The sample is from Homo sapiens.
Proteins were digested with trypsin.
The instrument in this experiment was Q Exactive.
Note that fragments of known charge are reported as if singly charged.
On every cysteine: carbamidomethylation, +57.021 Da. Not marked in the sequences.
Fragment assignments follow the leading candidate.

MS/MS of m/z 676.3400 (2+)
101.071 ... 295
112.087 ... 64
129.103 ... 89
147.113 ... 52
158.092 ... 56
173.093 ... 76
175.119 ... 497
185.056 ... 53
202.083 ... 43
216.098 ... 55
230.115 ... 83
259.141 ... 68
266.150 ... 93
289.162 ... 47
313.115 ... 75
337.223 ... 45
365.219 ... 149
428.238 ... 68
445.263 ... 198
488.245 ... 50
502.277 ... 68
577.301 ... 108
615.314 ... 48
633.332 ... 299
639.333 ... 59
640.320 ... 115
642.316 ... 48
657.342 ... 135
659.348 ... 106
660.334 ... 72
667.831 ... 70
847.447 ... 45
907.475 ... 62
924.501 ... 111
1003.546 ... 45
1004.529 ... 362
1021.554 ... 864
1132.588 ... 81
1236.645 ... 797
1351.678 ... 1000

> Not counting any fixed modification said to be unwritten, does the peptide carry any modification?
No modification to report.

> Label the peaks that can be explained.
1351.678: prec | 1021.554: y9 | 1236.645: y11 | 175.119: y1 | 1004.529: y9-NH3 | 101.071: imm. Q | 445.263: y3 | 365.219: int. PPAV | 657.342: y5 | 640.320: y5-NH3 | 924.501: y8 | 577.301: int. PPAVPD | 266.150: int. PPA | 1132.588: y10-NH3 | 313.115: b3-H2O | 667.831: prec-NH3²⁺ | 502.277: y9-H2O²⁺ | 428.238: y3-NH3 | 112.087: imm. R-NH3 | 907.475: y8-NH3 | 639.333: y5-H2O | 158.092: y1-NH3 | 216.098: int. SQ | 185.056: b2-H2O | 1003.546: y9-H2O

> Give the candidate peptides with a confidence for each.
DSQPPAVPDNRR (confidence 0.99)

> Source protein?
Pericentriolar material 1 protein (PCM1, Q15154), residues 355 to 366.